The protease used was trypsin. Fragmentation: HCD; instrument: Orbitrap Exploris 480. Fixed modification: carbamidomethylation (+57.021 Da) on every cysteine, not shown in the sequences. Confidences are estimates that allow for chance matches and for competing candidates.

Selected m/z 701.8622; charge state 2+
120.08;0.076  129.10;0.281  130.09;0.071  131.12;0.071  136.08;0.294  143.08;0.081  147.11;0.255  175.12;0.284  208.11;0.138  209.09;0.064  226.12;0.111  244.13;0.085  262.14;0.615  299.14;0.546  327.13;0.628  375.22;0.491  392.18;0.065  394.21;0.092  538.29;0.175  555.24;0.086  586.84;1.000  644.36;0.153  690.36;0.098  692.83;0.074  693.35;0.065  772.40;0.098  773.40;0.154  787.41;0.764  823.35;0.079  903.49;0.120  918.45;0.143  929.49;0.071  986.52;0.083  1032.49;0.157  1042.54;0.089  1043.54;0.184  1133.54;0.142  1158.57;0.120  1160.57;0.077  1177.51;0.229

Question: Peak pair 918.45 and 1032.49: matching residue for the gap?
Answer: Taking the difference yields 114.04, in agreement with asparagine (N), residue mass 114.04.

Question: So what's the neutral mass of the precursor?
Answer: 1401.710 Da; that is (m/z − 1.00728) times 2.

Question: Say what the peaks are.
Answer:
mz,ion
175.12,y1
690.36,y6
787.41,y7
394.21,y7++
918.45,y8
1032.49,y9
1133.54,y10
129.10,a2
693.35,prec-NH3++
136.08,immonium Y

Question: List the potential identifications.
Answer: {"GVLTNMPPTGPYR": "99%"}

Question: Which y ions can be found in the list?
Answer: y1, y6, y7, y8, y9 and y10.

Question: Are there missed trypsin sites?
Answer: There are none.

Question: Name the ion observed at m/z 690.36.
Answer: The peak at m/z 690.36 belongs to y6, i.e. the last 6 residues (PTGPYR), charge 1+.